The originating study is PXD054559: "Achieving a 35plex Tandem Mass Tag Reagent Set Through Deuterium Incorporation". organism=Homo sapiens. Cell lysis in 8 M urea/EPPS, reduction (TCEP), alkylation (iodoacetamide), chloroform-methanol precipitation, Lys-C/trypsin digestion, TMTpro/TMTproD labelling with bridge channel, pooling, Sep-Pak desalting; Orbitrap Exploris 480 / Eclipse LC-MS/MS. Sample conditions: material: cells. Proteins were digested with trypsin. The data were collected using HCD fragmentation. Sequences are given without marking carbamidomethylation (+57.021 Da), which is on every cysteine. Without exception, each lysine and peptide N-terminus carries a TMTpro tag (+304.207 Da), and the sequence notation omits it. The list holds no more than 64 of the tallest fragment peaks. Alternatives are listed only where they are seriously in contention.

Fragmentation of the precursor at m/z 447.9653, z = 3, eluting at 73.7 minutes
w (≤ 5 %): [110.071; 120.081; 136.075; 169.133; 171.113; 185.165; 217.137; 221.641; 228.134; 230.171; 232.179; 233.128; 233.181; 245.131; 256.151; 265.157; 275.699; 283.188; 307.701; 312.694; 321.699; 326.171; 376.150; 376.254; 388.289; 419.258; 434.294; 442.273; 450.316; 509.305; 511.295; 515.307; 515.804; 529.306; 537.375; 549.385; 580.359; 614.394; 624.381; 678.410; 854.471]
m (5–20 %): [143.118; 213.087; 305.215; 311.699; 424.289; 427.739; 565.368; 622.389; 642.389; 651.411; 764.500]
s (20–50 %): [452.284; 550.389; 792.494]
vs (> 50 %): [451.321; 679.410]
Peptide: FLGGLVK
P(correct): 0.99
Modified residues: only the fixed ones; Calculated monoisotopic mass: 1340.8677 Da; From protein: Extended synaptotagmin-1 (ESYT1, Q9BSJ8); Residues: 665-671; Residues the ladder does not order: none
Peak assignments: 451.32: y1 +K, 550.39: y2 +V, 275.70: y2 2+, 452.28: b1 +F, 565.37: b2 +L, 622.39: b3 +G, 679.41: b4 +G, 792.49: b5 +L, 434.29: y1-NH3, 424.29: a1, 537.38: a2, 651.41: a4, 764.50: a5, 143.12: int(LG-CO), 171.11: int(LG), 228.13: int(LGG), 120.08: immonium F, 305.22: tag ion